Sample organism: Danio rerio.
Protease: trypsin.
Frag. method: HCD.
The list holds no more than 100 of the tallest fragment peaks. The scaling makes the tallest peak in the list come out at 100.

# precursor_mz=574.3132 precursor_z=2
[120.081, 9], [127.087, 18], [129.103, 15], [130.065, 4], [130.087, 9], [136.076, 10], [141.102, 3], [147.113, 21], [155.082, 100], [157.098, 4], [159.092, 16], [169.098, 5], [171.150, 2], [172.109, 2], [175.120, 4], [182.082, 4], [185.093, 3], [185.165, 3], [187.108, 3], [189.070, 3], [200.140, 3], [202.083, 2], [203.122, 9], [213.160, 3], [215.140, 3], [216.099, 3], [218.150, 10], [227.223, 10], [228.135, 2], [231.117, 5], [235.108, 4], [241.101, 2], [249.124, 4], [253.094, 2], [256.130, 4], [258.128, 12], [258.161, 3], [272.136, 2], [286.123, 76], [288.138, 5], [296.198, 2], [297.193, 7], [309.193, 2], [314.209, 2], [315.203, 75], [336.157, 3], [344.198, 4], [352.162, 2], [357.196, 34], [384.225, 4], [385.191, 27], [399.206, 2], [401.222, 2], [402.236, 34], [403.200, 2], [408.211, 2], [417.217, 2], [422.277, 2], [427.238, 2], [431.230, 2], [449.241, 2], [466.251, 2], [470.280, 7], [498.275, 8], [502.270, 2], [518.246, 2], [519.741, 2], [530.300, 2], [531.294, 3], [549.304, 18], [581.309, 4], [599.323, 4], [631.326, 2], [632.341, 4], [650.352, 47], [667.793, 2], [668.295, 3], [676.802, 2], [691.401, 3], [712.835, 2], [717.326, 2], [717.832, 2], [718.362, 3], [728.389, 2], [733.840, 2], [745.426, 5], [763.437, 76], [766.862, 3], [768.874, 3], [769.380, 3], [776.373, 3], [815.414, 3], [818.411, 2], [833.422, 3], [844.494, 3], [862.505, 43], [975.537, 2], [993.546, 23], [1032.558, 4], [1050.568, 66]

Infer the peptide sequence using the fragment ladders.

The neutral mass calculated from the precursor m/z 574.3132 and charge 2+ is 1146.612 Da.

In the y series, reading runs from the C-terminus and begins at water plus a proton (19.018):
y1 147.113: +128.095 = K
y2 218.150: +71.037 = A
y3 315.203: +97.053 = P
y4 402.236: +87.033 = S
y5 549.304: +147.068 = F
y6 650.352: +101.048 = T
y7 763.437: +113.085 = L/I
y8 862.505: +99.068 = V
y9 993.546: +131.041 = M
y10 1050.568: +57.022 = G
Beyond the last y ion, up to the whole peptide (MH+): 97.05 = P

The b series goes from the N-terminus, and its starting value is a proton (1.007):
b2 155.082: +154.075 = a gap consistent with G + P
b3 286.123: +131.041 = M
b4 385.191: +99.068 = V
b5 498.275: +113.084 = L/I
b6 599.323: +101.048 = T
b8 833.422: +234.099 = a gap consistent with A + Y, or F + S, or H + P
What is left from the last b ion to MH+ less water: 296.19 = unidentified residues

Peptide match PGMVLTFSPAK; calc. mass 1146.611 Da. Note that the steps do not separate L from I.

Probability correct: 0.99
Identified fragments: F immonium = 120.08, a2 = 127.09, y1-H2O = 129.10, y1-NH3 = 130.09, int PA-CO = 141.10, y1 = 147.11, b2 = 155.08, int SP-CO = 157.10, int PA = 169.10, int SP = 185.09, int VL-CO = 185.17, int GM = 189.07, y2-H2O = 200.14, int MV-CO = 203.12, int VL = 213.16, int LT = 215.14, y2 = 218.15, int MV = 231.12, int FS = 235.11, int TF = 249.12, int SPA = 256.13, a3 = 258.13, b3 = 286.12, int GMV = 288.14, int VLT-H2O = 296.20, y3-H2O = 297.19, int VLT = 314.21, y3 = 315.20, int TFS = 336.16, int MVL = 344.20, a4 = 357.20, y4-H2O = 384.23, b4 = 385.19, int GMVL = 401.22, y4 = 402.24, int FSPA = 403.20, int LTFS = 449.24, a5 = 470.28, b5 = 498.28, y5-H2O = 531.29, y5 = 549.30, b6-H2O = 581.31, b6 = 599.32, y6-H2O = 632.34, y6 = 650.35, y7-H2O = 745.43, y7 = 763.44, b8-H2O = 815.41, b8 = 833.42, y8-H2O = 844.49, y8 = 862.51, y9-H2O = 975.54, y9 = 993.55, y10-H2O = 1032.56, y10 = 1050.57